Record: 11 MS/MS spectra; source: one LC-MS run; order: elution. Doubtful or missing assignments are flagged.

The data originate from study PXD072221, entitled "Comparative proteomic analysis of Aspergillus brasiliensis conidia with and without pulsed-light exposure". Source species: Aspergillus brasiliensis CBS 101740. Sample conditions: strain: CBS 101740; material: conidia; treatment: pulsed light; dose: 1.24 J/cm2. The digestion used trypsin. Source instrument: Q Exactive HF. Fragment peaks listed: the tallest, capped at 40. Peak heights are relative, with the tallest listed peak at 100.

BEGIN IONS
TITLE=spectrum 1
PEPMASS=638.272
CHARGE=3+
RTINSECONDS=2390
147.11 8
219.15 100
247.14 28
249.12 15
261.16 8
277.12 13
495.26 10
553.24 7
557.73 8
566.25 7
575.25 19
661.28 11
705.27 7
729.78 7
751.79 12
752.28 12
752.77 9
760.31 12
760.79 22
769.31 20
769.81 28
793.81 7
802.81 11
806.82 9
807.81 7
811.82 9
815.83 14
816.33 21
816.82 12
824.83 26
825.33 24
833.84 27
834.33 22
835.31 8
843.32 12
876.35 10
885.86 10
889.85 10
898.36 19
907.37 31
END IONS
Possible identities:
- VFESEGDSKNWTSFNK with a calcium ion in place of two protons (+37.947 Da) (unlocalised) [tentative, 40%]
Fragment annotation: y1 = 147.11; a2 = 219.15; b2 = 247.14; int(FE-CO) = 249.12; y2 = 261.16; int(FE) = 277.12; y4 = 495.26; y11²⁺ = 661.28; y13-H2O²⁺ = 760.31; y13-NH3²⁺ = 760.79; y13²⁺ = 769.31; y13²⁺+i = 769.81; y14-H2O²⁺ = 824.83; y14-NH3²⁺ = 825.33; y14²⁺ = 833.84; y15-H2O²⁺ = 898.36; y15²⁺ = 907.37

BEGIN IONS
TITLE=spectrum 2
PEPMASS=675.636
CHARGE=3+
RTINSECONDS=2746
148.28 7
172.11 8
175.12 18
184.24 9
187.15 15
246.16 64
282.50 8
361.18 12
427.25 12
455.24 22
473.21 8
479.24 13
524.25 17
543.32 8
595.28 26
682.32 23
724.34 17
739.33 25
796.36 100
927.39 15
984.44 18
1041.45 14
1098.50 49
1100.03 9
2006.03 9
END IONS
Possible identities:
- FGLHPDGP(+15.99)FGGMGGSAYDAR [fairly confident, 85%]
- FGLHPDGPFGGM(+15.99)GGSAYDAR [doubtful, 10%]
Localization is not certain.
Calculated mass: 2023.8847 Da
Explained intensity: 82%
Protein's organism: Aspergillus brasiliensis
Residues whose order the peaks leave open: F1-H4, P5-G7, P8-F9
Fragment annotation for the first candidate: y1 = 175.12; y2 = 246.16; y3 = 361.18; a4 = 427.25; b4 = 455.24; y4 = 524.25; y5 = 595.28; y6 = 682.32; b7 = 724.34; y7 = 739.33; y8 = 796.36; y9 = 927.39; b9 = 984.44; y11 = 1041.45; b11 = 1098.50

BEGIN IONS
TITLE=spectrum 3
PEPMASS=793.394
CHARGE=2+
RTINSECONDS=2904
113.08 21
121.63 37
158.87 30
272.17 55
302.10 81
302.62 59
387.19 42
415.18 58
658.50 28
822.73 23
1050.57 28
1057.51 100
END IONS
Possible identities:
- ADDLIPEENDVVQK selected as M+1 [tentative, 60%]
Fragment annotation: b3 = 302.10; a4 = 387.19; b4 = 415.18; y9 = 1057.51

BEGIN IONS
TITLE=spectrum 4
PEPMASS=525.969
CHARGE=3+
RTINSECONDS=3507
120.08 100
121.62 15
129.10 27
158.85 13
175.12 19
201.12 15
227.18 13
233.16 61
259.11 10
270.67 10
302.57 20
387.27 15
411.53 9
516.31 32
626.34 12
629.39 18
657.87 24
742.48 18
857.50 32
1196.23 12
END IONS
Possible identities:
- FISNQKDLLEVLR selected as M+1 [confident, 99%]
Calculated mass: 1573.8828 Da
Explained intensity: 70%
Protein's organism: Aspergillus brasiliensis
Residues whose order the peaks leave open: F1-I2, S3-K6, V11-L12
Fragment annotation: immonium F = 120.08; y1 = 175.12; int(IS) = 201.12; a2 = 233.16; y3 = 387.27; y4 = 516.31; y5 = 629.39; y11²⁺ = 657.87; y6 = 742.48; y7 = 857.50

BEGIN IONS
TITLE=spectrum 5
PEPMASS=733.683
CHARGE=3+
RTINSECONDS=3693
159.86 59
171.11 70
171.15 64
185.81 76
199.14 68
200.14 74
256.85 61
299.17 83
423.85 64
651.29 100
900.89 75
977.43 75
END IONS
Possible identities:
- AVQVPTAIDDYMKDPYDEK selected as M+1 [tentative, 60%]
Fragment annotation: b2 = 171.11; b3 = 299.17; y5 = 651.29; y15²⁺ = 900.89

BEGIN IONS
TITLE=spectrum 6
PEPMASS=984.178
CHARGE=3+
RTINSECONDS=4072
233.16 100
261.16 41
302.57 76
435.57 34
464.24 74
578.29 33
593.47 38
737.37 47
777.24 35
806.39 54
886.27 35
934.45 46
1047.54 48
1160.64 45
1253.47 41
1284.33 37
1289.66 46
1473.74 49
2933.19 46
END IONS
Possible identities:
- VGDVFDELIKEIDVSMENPARVVFAR selected as M+2 [doubtful, 30%]
Fragment annotation: b13²⁺ = 737.37; y11 = 1289.66; b13 = 1473.74

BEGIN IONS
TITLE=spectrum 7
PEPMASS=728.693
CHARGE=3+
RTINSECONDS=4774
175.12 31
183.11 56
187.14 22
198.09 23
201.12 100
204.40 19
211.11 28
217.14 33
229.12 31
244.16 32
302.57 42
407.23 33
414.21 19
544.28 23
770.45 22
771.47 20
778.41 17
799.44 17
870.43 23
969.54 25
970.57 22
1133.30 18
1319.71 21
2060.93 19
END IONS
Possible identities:
- EVNTSGFEDSFTVLLHYPK selected as M+1 [fairly confident, 85%]
Calculated mass: 2182.0582 Da
Explained intensity: 51%
Protein's organism: Aspergillus brasiliensis
Residues whose order the peaks leave open: E1-V2, N3-T4, S5-E8, D9-F11, T12-V13, P18-K19
Fragment annotation: a2 = 201.12; b2-H2O = 211.11; b2 = 229.12; y2 = 244.16; y3 = 407.23; int(LHY) = 414.21; y4 = 544.28; y6 = 770.45; y15²⁺ = 870.43; y8 = 970.57; y11 = 1319.71

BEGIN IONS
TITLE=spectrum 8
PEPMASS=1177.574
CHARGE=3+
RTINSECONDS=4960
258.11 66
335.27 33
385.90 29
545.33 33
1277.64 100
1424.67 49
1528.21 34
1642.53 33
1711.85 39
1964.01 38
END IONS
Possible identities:
- GAEVTGFSNLEEDQVQLSSIM(+15.99)PFMLEDELKR selected as M+2 [tentative, 55%]
Fragment annotation: b3 = 258.11; y4 = 545.33; y10 = 1277.64; y11 = 1424.67; y14 = 1711.85

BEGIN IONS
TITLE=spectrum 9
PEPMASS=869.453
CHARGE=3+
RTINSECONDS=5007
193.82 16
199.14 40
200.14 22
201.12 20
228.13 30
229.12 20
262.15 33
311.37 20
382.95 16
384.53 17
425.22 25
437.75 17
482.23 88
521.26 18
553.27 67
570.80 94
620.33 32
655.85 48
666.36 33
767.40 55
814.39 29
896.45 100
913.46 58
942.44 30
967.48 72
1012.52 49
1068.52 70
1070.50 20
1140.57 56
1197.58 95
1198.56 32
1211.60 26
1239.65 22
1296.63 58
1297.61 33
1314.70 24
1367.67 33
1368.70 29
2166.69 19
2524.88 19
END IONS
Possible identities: no reliable match

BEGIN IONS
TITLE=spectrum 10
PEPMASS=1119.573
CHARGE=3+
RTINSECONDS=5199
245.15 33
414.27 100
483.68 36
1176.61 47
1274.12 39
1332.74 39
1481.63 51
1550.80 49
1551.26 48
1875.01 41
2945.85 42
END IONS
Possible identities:
- QKQYSPMAVSDM(+15.99)VPLIFAGVNGYLDSIPVAK selected as M+2 [doubtful, 25%]
- QKQYSPM(+15.99)AVSDMVPLIFAGVNGYLDSIPVAK selected as M+2 [doubtful, 15%]
- QKQ(+0.98)YSPM(+15.99)AVSDMVPLIFAGVNGYLDSIPVAK selected as M+1 [doubtful, 10%]
Fragment annotation for the first candidate: y4 = 414.27; y11 = 1176.61; y13 = 1332.74; y15 = 1550.80

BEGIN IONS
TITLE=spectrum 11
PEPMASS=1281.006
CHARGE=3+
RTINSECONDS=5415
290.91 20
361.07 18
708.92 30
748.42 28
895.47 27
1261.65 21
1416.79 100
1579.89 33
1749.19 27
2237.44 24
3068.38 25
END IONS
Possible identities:
- GAFNFAQSVLPLFPAESQGGLEYPPTLIFTGATASLK selected as M+1 [tentative, 55%]
Fragment annotation: y14²⁺ = 708.92; y8 = 748.42; y9 = 895.47; y14 = 1416.79; y15 = 1579.89